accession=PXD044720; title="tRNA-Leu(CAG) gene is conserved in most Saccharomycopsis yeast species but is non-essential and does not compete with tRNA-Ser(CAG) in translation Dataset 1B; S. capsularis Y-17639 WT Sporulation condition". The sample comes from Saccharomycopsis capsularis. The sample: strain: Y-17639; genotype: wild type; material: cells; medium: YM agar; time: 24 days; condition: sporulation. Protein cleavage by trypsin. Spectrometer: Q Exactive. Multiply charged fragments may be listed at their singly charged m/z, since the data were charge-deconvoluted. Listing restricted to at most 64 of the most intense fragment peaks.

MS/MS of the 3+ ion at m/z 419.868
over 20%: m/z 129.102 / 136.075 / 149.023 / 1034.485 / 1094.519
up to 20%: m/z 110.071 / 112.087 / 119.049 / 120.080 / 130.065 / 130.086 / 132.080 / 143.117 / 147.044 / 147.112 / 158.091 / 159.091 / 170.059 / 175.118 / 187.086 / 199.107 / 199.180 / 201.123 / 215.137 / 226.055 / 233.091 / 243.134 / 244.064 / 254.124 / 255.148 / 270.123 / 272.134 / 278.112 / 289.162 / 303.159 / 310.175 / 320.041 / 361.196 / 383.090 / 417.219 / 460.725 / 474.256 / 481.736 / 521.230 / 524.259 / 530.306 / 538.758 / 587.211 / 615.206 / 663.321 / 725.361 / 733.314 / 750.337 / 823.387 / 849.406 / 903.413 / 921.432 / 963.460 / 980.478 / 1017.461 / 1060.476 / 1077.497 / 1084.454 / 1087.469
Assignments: {"175.118": "y1", "289.162": "y2", "417.219": "y3", "530.306": "y4", "980.478": "y8", "1094.519": "y9", "278.112": "b2", "615.206": "b5", "158.091": "y1-17", "272.134": "y2-17", "963.460": "y8-17", "481.736": "y8-18^2+", "1077.497": "y9-17", "538.758": "y9-18^2+", "587.211": "a5", "112.087": "imm(R-17)", "136.075": "imm(Y)"}
Candidate: YNAVEILQNR with a calcium ion in place of two protons (+37.947 Da); the site is not settled [high]
Protein: Plasma membrane ATPase (DASC09_048750, A0AAV5QTI6)
Location: 598-607